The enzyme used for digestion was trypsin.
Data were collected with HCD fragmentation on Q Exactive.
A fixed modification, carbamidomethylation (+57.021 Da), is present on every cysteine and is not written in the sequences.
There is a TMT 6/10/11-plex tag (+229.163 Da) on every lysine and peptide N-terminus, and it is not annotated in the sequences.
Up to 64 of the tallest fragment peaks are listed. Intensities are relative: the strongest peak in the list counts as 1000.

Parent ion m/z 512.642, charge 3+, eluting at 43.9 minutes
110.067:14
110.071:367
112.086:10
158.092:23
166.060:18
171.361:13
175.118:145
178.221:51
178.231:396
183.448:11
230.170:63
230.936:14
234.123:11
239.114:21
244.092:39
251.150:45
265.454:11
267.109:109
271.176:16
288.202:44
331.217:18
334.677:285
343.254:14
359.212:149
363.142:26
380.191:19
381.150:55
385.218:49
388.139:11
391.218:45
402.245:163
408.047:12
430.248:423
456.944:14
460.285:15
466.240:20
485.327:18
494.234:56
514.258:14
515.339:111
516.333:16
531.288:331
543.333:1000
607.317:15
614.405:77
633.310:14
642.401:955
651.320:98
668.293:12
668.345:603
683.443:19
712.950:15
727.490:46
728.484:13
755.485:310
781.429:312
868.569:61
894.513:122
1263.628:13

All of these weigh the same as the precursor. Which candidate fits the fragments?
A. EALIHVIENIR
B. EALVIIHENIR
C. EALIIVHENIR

B

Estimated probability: 99%
Explained peaks: 175.118 y_1+ +R, 288.202 y_2+ +I, 402.245 y_3+ +N, 531.288 y_4+ +E, 668.345 y_5+ +H, 334.677 y_5++, 781.429 y_6+ +I, 391.218 y_6++, 894.513 y_7+ +I, 359.212 b_1+ +E, 430.248 b_2+ +A, 543.333 b_3+ +L, 642.401 b_4+ +V, 755.485 b_5+ +I, 868.569 b_6+ +I, 158.092 y_1-NH3+, 271.176 y_2-NH3+, 385.218 y_3-NH3+, 514.258 y_4-NH3+, 651.320 y_5-NH3+, 331.217 a_1+, 515.339 a_3+, 614.405 a_4+, 727.490 a_5+, 239.114 internal HE-CO, 244.092 internal EN, 251.150 internal IH, 267.109 internal HE, 363.142 internal HEN-H2O, 380.191 internal IHE, 381.150 internal HEN, 494.234 internal IHEN, 110.071 H immonium, 112.086 R-NH3 immonium, 230.170 intact tag